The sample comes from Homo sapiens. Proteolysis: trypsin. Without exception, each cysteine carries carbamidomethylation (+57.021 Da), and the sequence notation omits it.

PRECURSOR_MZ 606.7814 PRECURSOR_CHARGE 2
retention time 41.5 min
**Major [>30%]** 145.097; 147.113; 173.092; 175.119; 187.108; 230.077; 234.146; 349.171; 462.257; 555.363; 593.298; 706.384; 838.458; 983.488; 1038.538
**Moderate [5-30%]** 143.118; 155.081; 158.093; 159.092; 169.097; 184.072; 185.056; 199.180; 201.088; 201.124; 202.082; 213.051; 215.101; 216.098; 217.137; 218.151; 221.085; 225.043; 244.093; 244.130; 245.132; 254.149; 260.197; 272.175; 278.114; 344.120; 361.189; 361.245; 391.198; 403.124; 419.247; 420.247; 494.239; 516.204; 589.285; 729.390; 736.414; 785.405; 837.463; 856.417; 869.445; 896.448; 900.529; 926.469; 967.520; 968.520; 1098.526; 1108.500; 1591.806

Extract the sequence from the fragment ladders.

Neutral mass 1211.548 Da (precursor m/z 606.7814, 2+).

From the C-terminus, the y series, with water plus one proton (19.018) as its origin:
y1 147.113: +128.095 = K
y2 234.146: +87.033 = S
y3 349.171: +115.025 = D
y4 462.257: +113.086 = L/I
y5 593.298: +131.041 = M
y6 706.384: +113.086 = L/I
y7 869.445: +163.061 = Y
y8 926.469: +57.024 = G
y9 983.488: +57.019 = G
y10 1098.526: +115.038 = D
Final y -> MH+: 114.03 = N

Starting from a proton (1.007), the b series reads from the N-terminus:
b2 230.077: +229.070 = perhaps D + N (order unknown)
b 344.120: +114.043 = a gap consistent with N, or G + G

The peptide NDGGYLMIDSK is the match, with a theoretical mass of 1211.549 Da. Caveat: nothing in these steps tells L from I.

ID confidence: 99%
Fragment assignments: 147.113 -> y1, 234.146 -> y2, 349.171 -> y3, 462.257 -> y4, 593.298 -> y5, 706.384 -> y6, 869.445 -> y7, 926.469 -> y8, 983.488 -> y9, 1098.526 -> y10, 230.077 -> b2, 344.120 -> b4, 213.051 -> b2-NH3, 202.082 -> a2, 278.114 -> int. GGY, 391.198 -> int. GGYL